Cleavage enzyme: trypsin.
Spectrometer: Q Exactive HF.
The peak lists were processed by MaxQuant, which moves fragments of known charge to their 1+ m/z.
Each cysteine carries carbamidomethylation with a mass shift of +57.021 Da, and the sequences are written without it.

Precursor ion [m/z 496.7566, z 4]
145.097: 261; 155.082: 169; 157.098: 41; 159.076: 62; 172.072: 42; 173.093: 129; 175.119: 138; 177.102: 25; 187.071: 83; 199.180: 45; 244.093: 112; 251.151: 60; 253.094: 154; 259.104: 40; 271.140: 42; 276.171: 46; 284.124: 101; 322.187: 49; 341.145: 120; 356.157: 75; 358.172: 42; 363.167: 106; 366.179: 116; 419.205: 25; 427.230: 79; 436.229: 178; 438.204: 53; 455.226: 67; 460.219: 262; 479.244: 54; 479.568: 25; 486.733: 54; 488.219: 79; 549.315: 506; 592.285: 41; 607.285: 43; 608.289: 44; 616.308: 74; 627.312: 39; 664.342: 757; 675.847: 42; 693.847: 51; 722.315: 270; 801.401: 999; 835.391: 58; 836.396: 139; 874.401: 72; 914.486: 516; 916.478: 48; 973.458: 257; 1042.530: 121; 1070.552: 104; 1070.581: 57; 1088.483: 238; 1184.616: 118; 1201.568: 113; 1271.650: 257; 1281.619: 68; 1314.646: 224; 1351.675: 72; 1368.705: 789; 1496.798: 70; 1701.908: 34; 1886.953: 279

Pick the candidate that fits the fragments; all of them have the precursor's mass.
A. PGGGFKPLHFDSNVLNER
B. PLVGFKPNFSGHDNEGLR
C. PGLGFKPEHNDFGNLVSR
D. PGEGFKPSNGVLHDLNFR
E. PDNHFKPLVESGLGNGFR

The answer is D. Matched b and y fragment ions: 3 for A, 2 for B, 3 for C, 18 for D and 4 for E.

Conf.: 99%
Marked peaks: 801.401 [y6]; 1368.705 [y12]; 664.342 [y5]; 914.486 [y7]; 549.315 [y4]; 1886.953 [y17]; 460.219 [a5]; 1271.650 [y11]; 436.229 [y3]; 155.082 [b2]; 253.094 [HD internal]; 175.119 [y1]; 341.145 [b4]; 1184.616 [y10]; 366.179 [LHD internal]; 244.093 [GEG internal]; 284.124 [b3]; 187.071 [GE internal]; 427.230 [KPSN internal]; 488.219 [b5]; 356.157 [PSNG internal]; 616.308 [b6]; 1351.675 [y12-NH3]; 1496.798 [y13]; 455.226 [PSNGV internal]; 159.076 [GE-CO internal]; 251.151 [LH internal]; 1070.581 [y9]; 322.187 [y2]; 276.171 [FK internal]; 675.847 [y12-H2O^2]; 271.140 [NGV internal]; 172.072 [NG internal]; 358.172 [SNGV internal]; 157.098 [GV internal]; 259.104 [SNG internal]; 419.205 [y3-NH3]